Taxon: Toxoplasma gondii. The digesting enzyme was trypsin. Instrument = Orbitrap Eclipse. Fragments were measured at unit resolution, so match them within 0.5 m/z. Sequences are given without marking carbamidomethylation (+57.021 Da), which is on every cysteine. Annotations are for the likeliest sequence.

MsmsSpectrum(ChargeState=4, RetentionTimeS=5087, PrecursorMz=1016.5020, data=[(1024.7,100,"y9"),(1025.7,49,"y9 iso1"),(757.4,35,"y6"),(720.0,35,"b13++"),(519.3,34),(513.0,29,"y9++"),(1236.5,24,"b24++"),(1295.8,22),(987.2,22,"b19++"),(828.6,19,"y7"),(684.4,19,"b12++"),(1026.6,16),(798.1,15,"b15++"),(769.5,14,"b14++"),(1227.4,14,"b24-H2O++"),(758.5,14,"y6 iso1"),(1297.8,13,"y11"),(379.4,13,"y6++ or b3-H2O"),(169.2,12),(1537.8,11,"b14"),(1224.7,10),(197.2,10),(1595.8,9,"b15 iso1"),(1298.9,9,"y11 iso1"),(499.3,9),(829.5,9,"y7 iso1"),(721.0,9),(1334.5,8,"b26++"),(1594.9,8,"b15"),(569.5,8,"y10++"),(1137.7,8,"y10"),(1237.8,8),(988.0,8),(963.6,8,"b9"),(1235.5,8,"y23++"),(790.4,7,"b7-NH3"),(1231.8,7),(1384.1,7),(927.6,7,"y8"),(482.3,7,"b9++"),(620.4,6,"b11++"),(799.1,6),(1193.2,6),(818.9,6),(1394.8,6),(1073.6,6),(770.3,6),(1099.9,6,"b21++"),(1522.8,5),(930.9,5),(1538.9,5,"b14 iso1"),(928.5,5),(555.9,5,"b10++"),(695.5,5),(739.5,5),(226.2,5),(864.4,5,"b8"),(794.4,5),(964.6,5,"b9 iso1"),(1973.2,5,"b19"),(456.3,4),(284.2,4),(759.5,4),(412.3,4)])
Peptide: VHCHDSAGVFEQAVGPPALPQADSPVVCLPVAPEEVQR [99%]
Calculated monoisotopic mass: 4061.9728 Da | Precursor mass error: +1.5 ppm | Source protein: Oxidoreductase, 2OG-Fe(II) oxygenase family protein (TGME49_290920, S8G8I7) | Organism: Toxoplasma gondii